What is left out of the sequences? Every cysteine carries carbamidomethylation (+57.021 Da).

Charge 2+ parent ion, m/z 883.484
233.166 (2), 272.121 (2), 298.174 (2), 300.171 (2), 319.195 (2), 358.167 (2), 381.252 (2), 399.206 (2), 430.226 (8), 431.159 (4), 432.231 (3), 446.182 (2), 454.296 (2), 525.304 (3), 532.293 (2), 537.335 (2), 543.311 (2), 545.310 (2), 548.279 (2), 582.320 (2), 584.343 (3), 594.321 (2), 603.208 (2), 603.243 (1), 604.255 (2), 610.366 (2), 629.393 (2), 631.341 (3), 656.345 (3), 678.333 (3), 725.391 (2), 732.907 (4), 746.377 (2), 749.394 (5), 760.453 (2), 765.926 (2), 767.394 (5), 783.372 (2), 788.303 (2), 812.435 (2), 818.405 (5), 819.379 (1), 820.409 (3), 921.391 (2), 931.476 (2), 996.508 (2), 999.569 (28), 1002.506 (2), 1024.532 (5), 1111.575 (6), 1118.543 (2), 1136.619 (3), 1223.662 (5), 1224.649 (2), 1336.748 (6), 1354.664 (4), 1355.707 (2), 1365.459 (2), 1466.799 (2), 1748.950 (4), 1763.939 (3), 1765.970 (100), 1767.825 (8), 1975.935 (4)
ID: TTVQLSHPAAMELVLR - very likely
Modified residues: none
Elemental formula: C77H132N22O23S
Monoisotopic mass: 1764.9556 Da
Backbone bonds with an ion: 7 of 15
Protein: Kinesin-like protein KIF13A (KIF13A, Q9H1H9)
Species: Homo sapiens
Observed mass: 1764.953 Da
Ion assignments:
b4 430.226
b5-H2O 525.304
b5 543.311
y5 629.393
y13++ 732.907
b7-H2O 749.394
y6 760.453
b7 767.394
y9 999.569
y10 1136.619
y11 1223.662
y12 1336.748
precursor 1765.970

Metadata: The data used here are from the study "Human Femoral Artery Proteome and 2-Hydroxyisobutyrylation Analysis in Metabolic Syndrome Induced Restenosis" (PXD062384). The analysed material came from Homo sapiens. The enzyme used for digestion was trypsin. Source instrument: timsTOF Pro. These are deconvoluted peaks, so an ion of higher charge, the precursor included, can appear at its 1+ m/z.